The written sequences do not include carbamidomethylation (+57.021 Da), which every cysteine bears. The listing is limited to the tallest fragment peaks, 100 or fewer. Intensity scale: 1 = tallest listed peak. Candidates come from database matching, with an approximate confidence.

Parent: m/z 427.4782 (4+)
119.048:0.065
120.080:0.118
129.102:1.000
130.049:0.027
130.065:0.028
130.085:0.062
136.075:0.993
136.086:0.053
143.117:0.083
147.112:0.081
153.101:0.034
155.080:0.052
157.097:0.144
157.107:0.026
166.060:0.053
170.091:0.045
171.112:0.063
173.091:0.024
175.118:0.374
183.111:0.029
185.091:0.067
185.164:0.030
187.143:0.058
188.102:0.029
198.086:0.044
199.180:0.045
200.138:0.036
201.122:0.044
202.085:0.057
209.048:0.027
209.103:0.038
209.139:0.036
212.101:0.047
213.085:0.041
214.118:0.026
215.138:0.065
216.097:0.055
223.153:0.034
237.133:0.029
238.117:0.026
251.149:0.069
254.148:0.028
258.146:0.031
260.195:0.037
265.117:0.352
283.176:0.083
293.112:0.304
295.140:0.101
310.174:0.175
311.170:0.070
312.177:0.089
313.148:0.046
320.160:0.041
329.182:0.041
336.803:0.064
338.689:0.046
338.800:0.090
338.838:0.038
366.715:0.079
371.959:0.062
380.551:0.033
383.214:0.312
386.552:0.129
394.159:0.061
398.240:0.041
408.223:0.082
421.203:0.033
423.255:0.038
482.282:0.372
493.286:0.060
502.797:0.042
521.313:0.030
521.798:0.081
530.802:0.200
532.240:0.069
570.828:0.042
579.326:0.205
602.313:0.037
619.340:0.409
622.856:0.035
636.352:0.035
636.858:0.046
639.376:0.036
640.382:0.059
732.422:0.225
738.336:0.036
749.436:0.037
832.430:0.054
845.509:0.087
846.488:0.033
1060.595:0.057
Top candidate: GVYETPGGTILHVAHR (very strong, 99%)
Modifications: none; Formula: C76H119N23O22; Theoretical neutral mass: 1705.8900 Da; Error: -3.7 ppm; Share of listed intensity explained: 74%; Cleavages seen: 11 of 15; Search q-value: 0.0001; Protein match: Argininosuccinate synthase (argG, A0A0K2G8A9); Organism: Nitrospira moscoviensis; Observed mass: 1705.884 Da; Residues whose order the peaks leave open: G1-V2, E4-T5, G7-T9
Marked peaks:
| m/z | ion |
|---|---|
| 175.12 | y1 +R |
| 312.18 | y2 +H |
| 383.21 | y3 +A |
| 482.28 | y4 +V |
| 619.34 | y5 +H |
| 310.17 | y5²⁺ |
| 732.42 | y6 +L |
| 366.72 | y6²⁺ |
| 845.51 | y7 +I |
| 423.26 | y7²⁺ |
| 1060.60 | y10 +GGT |
| 530.80 | y10²⁺ |
| 579.33 | y11²⁺ +P |
| 386.55 | y11³⁺ |
| 157.10 | b2 +GV |
| 320.16 | b3 +Y |
| 157.11 | y1-H2O |
| 602.31 | y5-NH3 |
| 493.29 | y9-H2O²⁺ |
| 521.80 | y10-H2O²⁺ |
| 532.24 | b5-H2O |
| 129.10 | a2 |
| 143.12 | int VA-CO |
| 155.08 | int PG |
| 171.11 | int VA |
| 187.14 | int TI-CO |
| 198.09 | int GGT-H2O |
| 209.10 | int AH |
| 209.14 | int HV-CO |
| 212.10 | int PGG |
| 215.14 | int TI |
| 216.10 | int GGT |
| 223.15 | int LH-CO |
| 237.13 | int HV |
| 251.15 | int LH |
| 265.12 | int YE-CO |
| 293.11 | int YE |
| 313.15 | int TPGG |
| 329.18 | int GGTI |
| 394.16 | int YET |
| 136.08 | immonium Y |

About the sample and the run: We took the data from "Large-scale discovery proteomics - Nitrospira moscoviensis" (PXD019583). The specimen is from Nitrospira moscoviensis. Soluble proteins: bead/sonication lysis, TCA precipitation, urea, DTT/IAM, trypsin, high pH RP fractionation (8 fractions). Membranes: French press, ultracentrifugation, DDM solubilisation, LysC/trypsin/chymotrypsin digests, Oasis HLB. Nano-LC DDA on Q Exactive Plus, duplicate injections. Sample conditions: run type: fraction series; strain: M-1; genome: NZ_CP011801.1; material: cells; medium: NOB mineral salts medium with nitrite; setting: membrane bioreactor, steady state; extract: soluble protein fraction, high pH reversed-phase fractionated; fraction: high pH fraction 4. Enzymatic digestion was performed using trypsin.